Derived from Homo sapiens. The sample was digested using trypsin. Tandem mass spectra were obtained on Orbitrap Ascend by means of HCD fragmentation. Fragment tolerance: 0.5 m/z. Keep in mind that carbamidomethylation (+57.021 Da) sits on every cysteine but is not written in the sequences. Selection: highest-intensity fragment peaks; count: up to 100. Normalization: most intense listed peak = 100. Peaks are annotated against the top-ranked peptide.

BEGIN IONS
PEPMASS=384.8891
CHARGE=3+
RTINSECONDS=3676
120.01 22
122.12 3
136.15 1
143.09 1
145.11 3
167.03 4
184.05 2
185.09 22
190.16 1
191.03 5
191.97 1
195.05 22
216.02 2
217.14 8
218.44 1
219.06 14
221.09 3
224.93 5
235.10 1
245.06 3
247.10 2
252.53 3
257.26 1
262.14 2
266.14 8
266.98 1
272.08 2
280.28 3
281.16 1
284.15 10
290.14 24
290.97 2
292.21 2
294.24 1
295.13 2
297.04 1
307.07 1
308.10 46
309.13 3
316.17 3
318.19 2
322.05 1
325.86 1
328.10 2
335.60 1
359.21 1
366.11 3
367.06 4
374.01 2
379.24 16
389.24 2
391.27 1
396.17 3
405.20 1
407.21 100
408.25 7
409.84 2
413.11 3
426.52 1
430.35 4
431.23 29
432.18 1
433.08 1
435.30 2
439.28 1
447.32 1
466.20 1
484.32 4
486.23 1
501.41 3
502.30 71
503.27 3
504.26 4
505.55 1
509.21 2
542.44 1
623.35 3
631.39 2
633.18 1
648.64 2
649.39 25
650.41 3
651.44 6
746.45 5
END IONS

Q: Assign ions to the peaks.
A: 185.09 is y1, 284.15 is y2, 431.23 is y3, 502.30 is y4, 649.39 is y5, 746.45 is y6, 195.05 is b2, 308.10 is b3, 407.21 is b4, 504.26 is b5, 651.44 is b6, 266.14 is y2-H2O, 290.14 is b3-H2O, 389.24 is b4-H2O, 120.01 is F immonium, 408.25 is b4 M+1, 432.18 is y3 M+1, 503.27 is y4 M+1, 650.41 is y5 M+1

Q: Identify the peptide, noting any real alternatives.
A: HGLVPFAFVR[Label:13C(6)15N(4)] (99%)

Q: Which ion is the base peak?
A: The annotation at m/z 407.21 is b4, which stands for the first 4 residues (HGLV), charge 1+.

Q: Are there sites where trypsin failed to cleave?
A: Count: 0.